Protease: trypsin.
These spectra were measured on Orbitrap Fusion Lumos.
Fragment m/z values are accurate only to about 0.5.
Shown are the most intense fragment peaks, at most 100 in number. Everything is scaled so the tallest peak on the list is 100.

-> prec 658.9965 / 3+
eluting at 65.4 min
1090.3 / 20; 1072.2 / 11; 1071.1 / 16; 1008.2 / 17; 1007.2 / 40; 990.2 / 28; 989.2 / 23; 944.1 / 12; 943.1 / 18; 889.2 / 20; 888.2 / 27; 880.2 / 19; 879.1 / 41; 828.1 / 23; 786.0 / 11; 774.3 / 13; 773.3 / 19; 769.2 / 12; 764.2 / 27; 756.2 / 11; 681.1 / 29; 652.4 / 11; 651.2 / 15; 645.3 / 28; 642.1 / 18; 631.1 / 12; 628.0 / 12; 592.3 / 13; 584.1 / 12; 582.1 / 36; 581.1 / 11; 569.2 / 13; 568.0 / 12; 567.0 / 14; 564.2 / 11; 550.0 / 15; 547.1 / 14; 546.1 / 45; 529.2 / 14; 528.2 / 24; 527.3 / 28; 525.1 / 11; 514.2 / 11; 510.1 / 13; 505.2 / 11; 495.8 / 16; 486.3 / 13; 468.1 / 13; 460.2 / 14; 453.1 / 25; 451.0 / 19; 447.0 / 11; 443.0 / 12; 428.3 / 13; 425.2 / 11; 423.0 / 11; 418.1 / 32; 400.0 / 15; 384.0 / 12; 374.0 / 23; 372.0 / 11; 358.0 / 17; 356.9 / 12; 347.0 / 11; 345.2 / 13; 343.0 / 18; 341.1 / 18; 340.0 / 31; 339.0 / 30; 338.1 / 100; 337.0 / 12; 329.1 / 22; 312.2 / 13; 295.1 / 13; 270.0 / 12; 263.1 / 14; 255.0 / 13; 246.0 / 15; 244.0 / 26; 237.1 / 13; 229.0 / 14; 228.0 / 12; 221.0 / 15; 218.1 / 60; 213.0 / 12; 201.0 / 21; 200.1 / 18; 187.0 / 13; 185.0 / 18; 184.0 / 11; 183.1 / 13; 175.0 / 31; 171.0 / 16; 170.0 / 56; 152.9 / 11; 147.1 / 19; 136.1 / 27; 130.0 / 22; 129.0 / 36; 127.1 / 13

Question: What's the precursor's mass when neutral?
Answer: 1973.968 Da, found by subtracting 1.00728 from the m/z and multiplying the difference by 3.

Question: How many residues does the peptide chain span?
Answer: 19 amino acid residues.

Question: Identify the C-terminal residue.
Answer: The residue is lysine (K).

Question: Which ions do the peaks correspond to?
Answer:
  147.1 y1
  218.1 y2
  347.0 y3
  418.1 y4
  546.1 y5
  645.3 y6
  773.3 y7
  888.2 y8
  989.2 y9
  1090.3 y10
  187.0 b2
  358.0 b3
  642.1 b6
  443.0 b9++
  879.1 b17++
  129.0 y1-H2O
  340.0 b3-H2O
  468.1 b4-H2O
  547.1 y5 iso1
  889.2 y8 iso1

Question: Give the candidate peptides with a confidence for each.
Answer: EGK[Carbamyl]QVGSGVTTDQVQAEAK (0.90)

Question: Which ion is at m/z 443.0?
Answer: At m/z 443.0 the ion is b9++, which denotes the first 9 residues (EGKQVGSGV), charge 2+.

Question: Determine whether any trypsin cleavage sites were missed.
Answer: No site was missed.